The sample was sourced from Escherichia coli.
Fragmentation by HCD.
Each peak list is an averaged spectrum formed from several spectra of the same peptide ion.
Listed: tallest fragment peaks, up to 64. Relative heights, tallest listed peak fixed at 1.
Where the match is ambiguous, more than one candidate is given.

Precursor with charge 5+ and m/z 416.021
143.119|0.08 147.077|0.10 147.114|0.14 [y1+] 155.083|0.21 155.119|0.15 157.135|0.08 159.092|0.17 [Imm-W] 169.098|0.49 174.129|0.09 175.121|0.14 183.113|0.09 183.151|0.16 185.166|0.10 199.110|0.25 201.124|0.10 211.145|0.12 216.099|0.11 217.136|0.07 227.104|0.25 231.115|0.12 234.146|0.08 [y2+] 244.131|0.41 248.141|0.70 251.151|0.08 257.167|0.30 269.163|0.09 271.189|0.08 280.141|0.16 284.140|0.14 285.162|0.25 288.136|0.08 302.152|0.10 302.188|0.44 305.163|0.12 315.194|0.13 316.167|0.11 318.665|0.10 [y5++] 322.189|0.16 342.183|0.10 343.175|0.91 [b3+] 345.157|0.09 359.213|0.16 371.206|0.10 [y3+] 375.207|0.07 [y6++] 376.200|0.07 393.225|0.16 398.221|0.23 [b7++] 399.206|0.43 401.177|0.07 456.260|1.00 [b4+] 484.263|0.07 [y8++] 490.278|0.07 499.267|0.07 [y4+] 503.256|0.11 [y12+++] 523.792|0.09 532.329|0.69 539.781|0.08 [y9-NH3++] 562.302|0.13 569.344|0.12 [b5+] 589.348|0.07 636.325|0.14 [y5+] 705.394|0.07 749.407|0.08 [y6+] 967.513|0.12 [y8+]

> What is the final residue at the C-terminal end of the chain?
That is lysine (K).

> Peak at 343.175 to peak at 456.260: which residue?
Observed difference: 113.085. Matching residue: leucine or isoleucine (L/I). Residue mass: 113.084.

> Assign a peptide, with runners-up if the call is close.
RADLLPEWQAFLHQHSK (secure, 99%)

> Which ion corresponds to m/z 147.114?
For m/z 147.114, the assignment is y1+: the last residue (K), charge 1+.

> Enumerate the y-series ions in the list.
y1, y2, y3, y4, y5, y6, y8 and y12.

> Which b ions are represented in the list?
b3, b4, b5 and b7.